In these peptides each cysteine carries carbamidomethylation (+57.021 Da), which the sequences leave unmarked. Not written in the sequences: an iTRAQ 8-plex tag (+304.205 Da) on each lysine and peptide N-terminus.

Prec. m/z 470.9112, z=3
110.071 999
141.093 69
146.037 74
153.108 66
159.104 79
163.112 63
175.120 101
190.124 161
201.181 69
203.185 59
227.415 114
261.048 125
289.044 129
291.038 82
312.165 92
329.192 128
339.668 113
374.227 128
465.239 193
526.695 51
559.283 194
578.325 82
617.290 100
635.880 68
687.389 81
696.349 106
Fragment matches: 175.120: y1, 329.192: y3, 559.283: y5, 696.349: y6, 465.239: b1, 578.325: b2, 312.165: y3-NH3, 339.668: y6-H2O^2, 687.389: a3, 110.071: imm. H
Peptide: CLHHTEGPR (prob. 99%)
Monoisotopic mass: 1409.7141 Da
Matched intensity: 59%
Backbone bonds with an ion: 6 of 8
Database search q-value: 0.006

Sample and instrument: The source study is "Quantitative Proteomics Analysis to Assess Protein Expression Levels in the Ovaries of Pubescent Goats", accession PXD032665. Source organism: Capra hircus. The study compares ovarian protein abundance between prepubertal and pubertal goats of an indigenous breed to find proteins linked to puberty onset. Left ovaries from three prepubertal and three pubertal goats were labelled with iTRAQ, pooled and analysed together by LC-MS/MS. Experimental condition: strain: Anhui white goat; material: ovary; itraq mix: prepubertal and pubertal ovaries. Enzymatic digestion was performed using trypsin. Source instrument: Q Exactive HF.